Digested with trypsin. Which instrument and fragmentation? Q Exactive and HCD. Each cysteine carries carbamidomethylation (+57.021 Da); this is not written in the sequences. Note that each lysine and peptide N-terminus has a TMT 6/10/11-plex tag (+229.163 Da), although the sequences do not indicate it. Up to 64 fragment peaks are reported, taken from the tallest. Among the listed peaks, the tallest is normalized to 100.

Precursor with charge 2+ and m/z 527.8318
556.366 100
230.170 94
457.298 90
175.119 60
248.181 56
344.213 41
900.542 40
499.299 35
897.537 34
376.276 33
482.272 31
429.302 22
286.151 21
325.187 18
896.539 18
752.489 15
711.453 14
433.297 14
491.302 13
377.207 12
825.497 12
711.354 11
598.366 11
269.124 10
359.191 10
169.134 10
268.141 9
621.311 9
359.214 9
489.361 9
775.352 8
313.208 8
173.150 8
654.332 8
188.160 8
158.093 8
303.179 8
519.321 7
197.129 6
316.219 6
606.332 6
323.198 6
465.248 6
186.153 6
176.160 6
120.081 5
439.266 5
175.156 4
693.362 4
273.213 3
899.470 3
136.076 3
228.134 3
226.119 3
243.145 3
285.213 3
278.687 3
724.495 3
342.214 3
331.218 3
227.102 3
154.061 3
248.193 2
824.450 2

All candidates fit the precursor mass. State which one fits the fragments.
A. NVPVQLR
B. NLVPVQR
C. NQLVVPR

Which one? B, NLVPVQR. Tally of matched b and y ions: 3 for A, 9 for B and 3 for C.

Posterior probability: 0.95
Interpreted peaks:
556.37 → b3+
230.17 → intact tag
457.30 → b2+
175.12 → y1+
344.21 → b1+
499.30 → y4+
482.27 → y4-NH3+
429.30 → a2+
286.15 → y2-NH3+
325.19 → internal PVQ
752.49 → b5+
711.45 → y6+
598.37 → y5+
169.13 → internal VP-CO
158.09 → y1-NH3+
303.18 → y2+
519.32 → p-NH3++
197.13 → internal VP
316.22 → a1+
228.13 → internal VQ
724.50 → a5+